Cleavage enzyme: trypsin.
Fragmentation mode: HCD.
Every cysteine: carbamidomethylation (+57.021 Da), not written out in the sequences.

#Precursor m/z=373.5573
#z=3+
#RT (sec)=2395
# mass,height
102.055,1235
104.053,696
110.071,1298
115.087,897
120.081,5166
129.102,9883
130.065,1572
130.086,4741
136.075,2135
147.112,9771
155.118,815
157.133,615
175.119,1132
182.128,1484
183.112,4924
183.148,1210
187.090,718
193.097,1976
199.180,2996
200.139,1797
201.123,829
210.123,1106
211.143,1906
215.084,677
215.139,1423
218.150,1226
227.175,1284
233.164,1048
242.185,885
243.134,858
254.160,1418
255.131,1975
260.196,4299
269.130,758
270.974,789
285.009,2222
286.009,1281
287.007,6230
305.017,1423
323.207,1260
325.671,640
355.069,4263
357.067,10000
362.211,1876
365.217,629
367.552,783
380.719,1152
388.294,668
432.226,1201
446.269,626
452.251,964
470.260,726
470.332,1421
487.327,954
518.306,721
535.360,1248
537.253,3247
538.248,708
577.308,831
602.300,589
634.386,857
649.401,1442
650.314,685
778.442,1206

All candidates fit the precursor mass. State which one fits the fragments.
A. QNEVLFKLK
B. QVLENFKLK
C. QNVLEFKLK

Answer B: QVLENFKLK. Matched b and y ions per candidate: 4 for A, 8 for B and 4 for C.

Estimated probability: 99%
Fragment matches: 102.055 (immonium E); 120.081 (immonium F); 129.102 (y1-H2O); 130.086 (y1-NH3); 147.112 (y1); 200.139 (a2); 210.123 (b2-H2O); 242.185 (y2-H2O); 260.196 (y2); 323.207 (b3-H2O); 367.552 (prec-H2O(3+)); 380.719 (y6-H2O(2+)); 388.294 (y3); 446.269 (y7(2+)); 452.251 (b4-H2O); 470.260 (b4); 535.360 (y4); 649.401 (y5); 778.442 (y6)